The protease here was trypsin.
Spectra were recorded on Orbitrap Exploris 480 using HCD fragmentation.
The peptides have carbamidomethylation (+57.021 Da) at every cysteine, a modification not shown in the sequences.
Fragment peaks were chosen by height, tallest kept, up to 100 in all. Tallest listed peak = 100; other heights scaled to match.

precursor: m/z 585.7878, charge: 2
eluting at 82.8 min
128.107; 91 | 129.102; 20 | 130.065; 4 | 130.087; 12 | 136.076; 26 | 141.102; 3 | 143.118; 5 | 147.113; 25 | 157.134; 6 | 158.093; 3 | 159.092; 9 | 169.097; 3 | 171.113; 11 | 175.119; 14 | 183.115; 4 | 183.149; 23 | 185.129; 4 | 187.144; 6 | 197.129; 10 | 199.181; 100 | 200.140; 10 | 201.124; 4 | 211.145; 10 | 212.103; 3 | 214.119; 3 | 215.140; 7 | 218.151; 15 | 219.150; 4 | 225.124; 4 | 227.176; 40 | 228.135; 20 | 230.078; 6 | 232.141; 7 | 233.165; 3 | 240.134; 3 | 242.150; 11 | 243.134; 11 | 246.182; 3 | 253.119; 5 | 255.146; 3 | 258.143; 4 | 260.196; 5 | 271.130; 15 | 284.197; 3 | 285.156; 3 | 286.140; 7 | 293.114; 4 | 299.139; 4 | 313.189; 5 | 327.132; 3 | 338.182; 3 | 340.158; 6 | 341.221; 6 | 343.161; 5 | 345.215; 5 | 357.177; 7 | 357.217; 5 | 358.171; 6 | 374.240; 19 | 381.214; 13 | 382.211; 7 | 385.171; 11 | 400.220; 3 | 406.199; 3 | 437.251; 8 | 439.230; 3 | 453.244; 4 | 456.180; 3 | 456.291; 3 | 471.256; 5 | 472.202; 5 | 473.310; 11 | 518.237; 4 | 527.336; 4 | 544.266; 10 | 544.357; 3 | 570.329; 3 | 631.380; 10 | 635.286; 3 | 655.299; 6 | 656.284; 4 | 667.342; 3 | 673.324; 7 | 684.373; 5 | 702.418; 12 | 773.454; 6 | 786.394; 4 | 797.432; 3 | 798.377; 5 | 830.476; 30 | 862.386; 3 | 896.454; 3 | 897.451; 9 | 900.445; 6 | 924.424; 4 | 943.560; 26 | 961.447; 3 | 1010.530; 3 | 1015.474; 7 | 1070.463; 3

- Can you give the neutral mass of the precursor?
  1169.561 Da, obtained as 2 × (m/z − 1.00728).

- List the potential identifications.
  1. (ac)-IDNLEYYAK	90%

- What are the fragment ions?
  - 128.11: a1
- 136.08: imm Y
- 147.11: y1
- 129.10: y1-H2O
- 271.13: b2
- 218.15: y2
- 381.21: y3
- 130.09: y1-NH3
- 243.13: a2
- 385.17: b3
- 200.14: y2-H2O
- 673.32: y5
- 1015.47: y8
- 357.18: a3
- 900.45: y7
- 472.20: internal-DNLE
- 253.12: b2-H2O
- 343.16: internal-DNL
- 201.12: y2-NH3
- 406.20: internal-LEY
- 456.18: internal-EYY

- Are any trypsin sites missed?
  None present.